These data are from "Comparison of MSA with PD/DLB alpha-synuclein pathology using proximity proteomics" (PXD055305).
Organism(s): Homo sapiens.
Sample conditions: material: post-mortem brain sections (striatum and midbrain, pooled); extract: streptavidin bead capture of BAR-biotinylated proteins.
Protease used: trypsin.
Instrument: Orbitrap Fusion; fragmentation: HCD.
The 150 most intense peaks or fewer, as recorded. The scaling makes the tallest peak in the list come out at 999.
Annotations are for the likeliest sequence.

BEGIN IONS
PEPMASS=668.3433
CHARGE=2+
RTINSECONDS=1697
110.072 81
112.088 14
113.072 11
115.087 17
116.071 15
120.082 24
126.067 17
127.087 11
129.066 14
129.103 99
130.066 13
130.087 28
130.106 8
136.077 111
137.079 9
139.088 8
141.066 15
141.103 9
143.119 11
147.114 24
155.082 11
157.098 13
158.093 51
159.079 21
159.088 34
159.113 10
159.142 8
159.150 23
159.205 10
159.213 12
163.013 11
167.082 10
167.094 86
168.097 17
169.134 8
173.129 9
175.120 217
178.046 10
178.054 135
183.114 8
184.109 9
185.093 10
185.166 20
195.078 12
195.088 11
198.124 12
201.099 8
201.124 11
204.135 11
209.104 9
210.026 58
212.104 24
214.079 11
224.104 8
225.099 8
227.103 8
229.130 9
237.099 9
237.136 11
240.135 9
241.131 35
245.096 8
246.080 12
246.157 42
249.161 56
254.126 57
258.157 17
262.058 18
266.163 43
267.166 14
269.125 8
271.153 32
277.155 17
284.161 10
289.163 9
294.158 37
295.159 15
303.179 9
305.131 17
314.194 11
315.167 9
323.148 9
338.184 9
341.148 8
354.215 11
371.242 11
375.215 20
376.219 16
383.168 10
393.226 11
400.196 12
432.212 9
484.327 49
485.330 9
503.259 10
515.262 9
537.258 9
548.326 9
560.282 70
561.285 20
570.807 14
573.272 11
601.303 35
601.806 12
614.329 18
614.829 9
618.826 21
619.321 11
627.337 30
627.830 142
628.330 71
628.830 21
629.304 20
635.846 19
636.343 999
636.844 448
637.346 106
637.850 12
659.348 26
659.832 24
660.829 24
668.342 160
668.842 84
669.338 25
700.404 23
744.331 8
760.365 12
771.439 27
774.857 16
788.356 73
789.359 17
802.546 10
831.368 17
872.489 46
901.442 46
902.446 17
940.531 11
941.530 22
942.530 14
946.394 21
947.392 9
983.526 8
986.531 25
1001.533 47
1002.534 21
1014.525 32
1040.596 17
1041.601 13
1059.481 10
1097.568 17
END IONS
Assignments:
175.120,y(1)
548.326,y(4)
271.153,b(2)
400.196,b(3)
788.356,b(7)
901.442,b(8)
1014.525,b(9)
158.093,y(1)-NH3
258.157,y(2)-CH4SO
305.131,y(2)-NH3
371.242,y(3)-CH4SO
484.327,y(4)-CH4SO
700.404,y(6)-CH4SO
771.439,y(7)-CH4SO
872.489,y(8)-CH4SO
1001.533,y(9)-CH4SO
254.126,b(2)-NH3
383.168,b(3)-NH3
1097.568,b(10)-CH4SO
760.365,a(7)
986.531,a(9)
636.343,precursor-CH4SO++
659.832,precursor-NH3++
668.342,precursor++
112.088,immonium R-NH3
485.330,y(4)-CH4SO M+1
636.844,precursor-CH4SO++ M+1
637.346,precursor-CH4SO++ M+2
637.850,precursor-CH4SO++ M+3
668.842,precursor++ M+1
669.338,precursor++ M+2
789.359,b(7) M+1
902.446,b(8) M+1
1002.534,y(9)-CH4SO M+1
Matches:
  NRETASELLM(ox)R - high, 99%
Modified residues: oxidation on M10 | Precursor mass error: +8.1 ppm | Explained intensity: 53% | Source protein: Spectrin beta chain, non-erythrocytic 1 (SPTBN1, Q01082) | Neutral mass: 1334.672 Da